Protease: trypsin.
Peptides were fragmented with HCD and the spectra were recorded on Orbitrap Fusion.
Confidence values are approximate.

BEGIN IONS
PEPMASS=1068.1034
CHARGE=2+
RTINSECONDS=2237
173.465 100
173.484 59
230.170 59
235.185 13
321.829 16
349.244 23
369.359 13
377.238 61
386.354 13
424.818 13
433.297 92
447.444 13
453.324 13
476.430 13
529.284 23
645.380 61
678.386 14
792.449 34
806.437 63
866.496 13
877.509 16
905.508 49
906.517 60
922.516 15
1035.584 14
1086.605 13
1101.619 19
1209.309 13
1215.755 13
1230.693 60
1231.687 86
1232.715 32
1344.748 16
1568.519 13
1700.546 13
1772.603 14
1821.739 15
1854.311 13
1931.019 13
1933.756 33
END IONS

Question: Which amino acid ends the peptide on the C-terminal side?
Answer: The residue is lysine (K).

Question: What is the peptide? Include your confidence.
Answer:
#1 [TMT6plex]-FPFGQVPVLEFPDGK[TMT6plex] (confidence 99%)

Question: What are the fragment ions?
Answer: 230.17 is intact tag, 349.24 is a1+, 377.24 is b1+, 433.30 is y2+, 645.38 is y4+, 678.39 is b4+, 792.45 is y5+, 806.44 is b5+, 877.51 is a6+, 905.51 is b6+, 1101.62 is b8+, 1230.69 is y9+, 1231.69 is y9+ isotope

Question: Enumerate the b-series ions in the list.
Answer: b1, b4, b5, b6 and b8.